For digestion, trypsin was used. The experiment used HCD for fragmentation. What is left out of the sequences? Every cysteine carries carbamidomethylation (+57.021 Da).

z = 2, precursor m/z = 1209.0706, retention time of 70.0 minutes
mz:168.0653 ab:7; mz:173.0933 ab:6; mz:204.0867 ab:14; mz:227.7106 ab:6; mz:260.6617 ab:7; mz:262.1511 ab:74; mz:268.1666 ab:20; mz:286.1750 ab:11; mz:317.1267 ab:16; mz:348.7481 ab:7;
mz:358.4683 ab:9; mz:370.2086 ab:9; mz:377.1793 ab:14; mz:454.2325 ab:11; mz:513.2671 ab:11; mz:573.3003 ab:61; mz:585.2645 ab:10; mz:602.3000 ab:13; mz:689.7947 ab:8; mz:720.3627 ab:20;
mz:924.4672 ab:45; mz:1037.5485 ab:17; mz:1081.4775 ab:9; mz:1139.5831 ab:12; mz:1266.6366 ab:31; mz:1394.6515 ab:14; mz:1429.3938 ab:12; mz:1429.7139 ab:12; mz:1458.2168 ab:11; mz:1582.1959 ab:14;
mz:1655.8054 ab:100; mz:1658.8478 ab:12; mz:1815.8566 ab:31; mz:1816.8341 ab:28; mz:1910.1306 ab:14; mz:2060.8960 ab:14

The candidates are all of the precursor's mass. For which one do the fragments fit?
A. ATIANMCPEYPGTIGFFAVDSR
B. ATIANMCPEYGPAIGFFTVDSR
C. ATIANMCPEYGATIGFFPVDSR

C. A count of matched b and y ions gives 10 for A, 10 for B and 14 for C.

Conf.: almost certain, 99%
Matched peaks: 173.09 -> b(2), 262.15 -> y(2), 268.17 -> b(3)-H2O, 286.18 -> b(3), 317.13 -> internal ANM, 377.18 -> y(3), 454.23 -> b(5)-NH3, 573.30 -> y(5), 585.26 -> b(6)-NH3, 602.30 -> b(6), 720.36 -> y(6), 924.47 -> y(8), 1037.55 -> y(9), 1266.64 -> y(12), 1429.71 -> y(13), 1655.81 -> y(15), 1815.86 -> y(16), 2060.90 -> y(18)